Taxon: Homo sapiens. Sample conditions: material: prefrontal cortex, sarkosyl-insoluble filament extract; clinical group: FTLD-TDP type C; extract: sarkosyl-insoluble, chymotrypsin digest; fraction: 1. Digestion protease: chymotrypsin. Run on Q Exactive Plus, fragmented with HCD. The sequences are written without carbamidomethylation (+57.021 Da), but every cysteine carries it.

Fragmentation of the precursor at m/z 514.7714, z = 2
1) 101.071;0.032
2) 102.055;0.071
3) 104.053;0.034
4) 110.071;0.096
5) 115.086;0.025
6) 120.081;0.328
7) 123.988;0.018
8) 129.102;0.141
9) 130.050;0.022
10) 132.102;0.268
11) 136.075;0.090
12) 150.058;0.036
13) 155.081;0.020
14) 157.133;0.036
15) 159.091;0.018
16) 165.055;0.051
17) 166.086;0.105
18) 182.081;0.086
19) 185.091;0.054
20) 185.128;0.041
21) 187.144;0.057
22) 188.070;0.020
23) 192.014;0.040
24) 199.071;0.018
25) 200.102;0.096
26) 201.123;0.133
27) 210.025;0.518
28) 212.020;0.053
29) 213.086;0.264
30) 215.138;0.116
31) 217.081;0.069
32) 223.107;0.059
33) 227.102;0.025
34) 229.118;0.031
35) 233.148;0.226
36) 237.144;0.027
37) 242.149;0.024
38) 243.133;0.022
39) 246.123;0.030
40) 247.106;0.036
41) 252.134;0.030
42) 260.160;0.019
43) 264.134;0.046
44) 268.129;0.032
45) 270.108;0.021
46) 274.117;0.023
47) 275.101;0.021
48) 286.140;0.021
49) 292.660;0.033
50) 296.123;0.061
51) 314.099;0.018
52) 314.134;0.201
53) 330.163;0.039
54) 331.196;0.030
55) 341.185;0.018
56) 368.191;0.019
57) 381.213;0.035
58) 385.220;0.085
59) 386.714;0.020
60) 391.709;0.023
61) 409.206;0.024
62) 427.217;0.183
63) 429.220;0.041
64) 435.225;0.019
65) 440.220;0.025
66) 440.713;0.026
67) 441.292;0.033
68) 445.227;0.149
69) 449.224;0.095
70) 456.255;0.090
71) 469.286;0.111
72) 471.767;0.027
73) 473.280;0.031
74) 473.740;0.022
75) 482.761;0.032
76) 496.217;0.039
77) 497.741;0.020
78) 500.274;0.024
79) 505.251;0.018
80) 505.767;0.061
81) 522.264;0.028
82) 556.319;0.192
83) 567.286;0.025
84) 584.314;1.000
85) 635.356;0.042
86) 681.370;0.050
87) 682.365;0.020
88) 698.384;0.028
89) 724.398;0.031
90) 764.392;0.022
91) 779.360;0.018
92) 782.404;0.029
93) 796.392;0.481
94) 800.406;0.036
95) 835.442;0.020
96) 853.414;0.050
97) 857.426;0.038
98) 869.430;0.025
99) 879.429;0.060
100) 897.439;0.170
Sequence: DLRAQPDTL (confidence 99%)
Calculated mass: 1027.5298 Da
Explained intensity: 59%
Backbone bonds with an ion: 7 of 8
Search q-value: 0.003
Source protein: Rho-related GTP-binding protein RhoG (RHOG, P84095)
Protein positions: 118-126
Precursor neutral mass: 1027.528 Da
Termini: one end was not made by the enzyme
Residues whose order the peaks leave open: D1-L2
Fragment ions: 584.31 -> b5, 796.39 -> b7, 132.10 -> y1, 213.09 -> int PD, 233.15 -> y2, 314.13 -> int PDT, 556.32 -> a5, 427.22 -> y4-H2O, 897.44 -> b8, 445.23 -> y4, 201.12 -> a2, 215.14 -> y2-H2O, 469.29 -> int LRAQ, 200.10 -> int AQ, 449.22 -> b8^2, 456.26 -> b4, 385.22 -> b3, 217.08 -> int DT, 296.12 -> int PDT-H2O, 505.77 -> p-H2O^2, 879.43 -> b8-H2O, 185.09 -> int PD-CO, 681.37 -> b6, 330.16 -> y3-H2O, 292.66 -> b5^2, 101.07 -> imm(Q), 229.12 -> b2, 440.71 -> b8-NH3^2, 567.29 -> b5-NH3, 440.22 -> b8-H2O^2, 391.71 -> y7-H2O^2, 368.19 -> b3-NH3, 341.19 -> b6^2, 779.36 -> b7-NH3, 199.07 -> int DT-H2O